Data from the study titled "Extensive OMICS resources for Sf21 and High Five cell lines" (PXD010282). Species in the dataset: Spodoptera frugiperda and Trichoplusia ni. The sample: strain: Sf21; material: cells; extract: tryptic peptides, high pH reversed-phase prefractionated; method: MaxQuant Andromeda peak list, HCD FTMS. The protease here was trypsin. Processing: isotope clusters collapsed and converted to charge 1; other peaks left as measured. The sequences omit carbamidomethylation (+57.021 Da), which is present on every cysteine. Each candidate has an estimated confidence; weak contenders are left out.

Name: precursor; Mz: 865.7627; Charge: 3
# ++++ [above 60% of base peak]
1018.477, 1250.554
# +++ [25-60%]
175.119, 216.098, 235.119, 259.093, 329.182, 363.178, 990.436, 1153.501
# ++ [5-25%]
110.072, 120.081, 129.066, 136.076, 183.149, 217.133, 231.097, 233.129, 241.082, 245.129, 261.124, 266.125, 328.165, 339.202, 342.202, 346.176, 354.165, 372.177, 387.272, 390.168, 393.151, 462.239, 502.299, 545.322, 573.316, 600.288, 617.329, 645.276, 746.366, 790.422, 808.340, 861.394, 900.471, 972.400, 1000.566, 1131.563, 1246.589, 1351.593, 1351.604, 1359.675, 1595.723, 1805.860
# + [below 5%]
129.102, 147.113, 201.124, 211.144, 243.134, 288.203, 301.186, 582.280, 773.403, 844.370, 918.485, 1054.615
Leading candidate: TNIVPHQPLPFTPYEDEDDVLR - 99%
Modifications: none
Precursor mass error: +0.4 ppm
Explained intensity: 68%
Annotated peaks:
110.072 → immonium H
120.081 → immonium F
136.076 → immonium Y
175.119 → y1
183.149 → internal PL-CO
211.144 → internal PL
216.098 → b2
217.133 → internal PF-CO
233.129 → internal PY-CO
235.119 → internal PH
245.129 → internal PF
261.124 → internal PY
266.125 → internal HQ
288.203 → y2
301.186 → a3
328.165 → internal PFT-H2O
329.182 → b3
339.202 → internal QPL
346.176 → internal PFT
363.178 → internal PHQ
387.272 → y3
390.168 → internal PYE
502.299 → y4
573.316 → internal PHQPL
617.329 → y5
746.366 → y6
790.422 → b7
844.370 → y7-NH3
861.394 → y7
990.436 → y8
1000.566 → b9
1153.501 → y9
1250.554 → y10
1351.604 → y11
1595.723 → y13
1805.860 → y15